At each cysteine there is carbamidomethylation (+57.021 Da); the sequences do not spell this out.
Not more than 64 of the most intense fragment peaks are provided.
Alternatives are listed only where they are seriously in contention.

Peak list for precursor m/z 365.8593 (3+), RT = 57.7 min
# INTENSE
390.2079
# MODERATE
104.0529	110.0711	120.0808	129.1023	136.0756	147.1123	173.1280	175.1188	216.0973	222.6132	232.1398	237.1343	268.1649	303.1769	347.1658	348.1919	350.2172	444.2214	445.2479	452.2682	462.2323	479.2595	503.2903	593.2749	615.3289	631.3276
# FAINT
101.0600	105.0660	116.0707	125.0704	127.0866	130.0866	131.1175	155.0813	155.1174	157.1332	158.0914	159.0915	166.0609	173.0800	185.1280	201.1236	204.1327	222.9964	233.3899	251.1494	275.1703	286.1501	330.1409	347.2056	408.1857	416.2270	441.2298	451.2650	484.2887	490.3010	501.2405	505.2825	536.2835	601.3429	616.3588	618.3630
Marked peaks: [(175.1188, "y1 +R"), (303.1769, "y2 +Q"), (390.2079, "y3 +S"), (503.2903, "y4 +I"), (347.2056, "b3 +KAF"), (462.2323, "b4 +D"), (593.2749, "b5 +M"), (158.0914, "y1-NH3"), (286.1501, "y2-NH3"), (444.2214, "b4-H2O"), (222.6132, "b4-H2O(2+)"), (104.0529, "M immonium"), (120.0808, "F immonium")]
Proposed peptide: KAFDMISQR, 0.99
Modified residues: none; Formula: C47H78N14O14S; Precursor mass error: +1.6 ppm; Bonds covered: 6 of 8; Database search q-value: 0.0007; Protein: PDZ domain-containing protein GIPC1 (GIPC1, O14908); Protein positions: 216-224; Organism: Homo sapiens
Apparently also in the isolation window: VHIEIGPDGR (3+, m/z 364.86): y2 232.1398, b2 237.1343, y3 347.1658, b3 350.2172, b4 479.2595, y5 501.2405

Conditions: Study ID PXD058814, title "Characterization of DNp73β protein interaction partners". organism=Homo sapiens. The proteins had been digested by trypsin. Instrument: Q Exactive HF (fragmentation by HCD).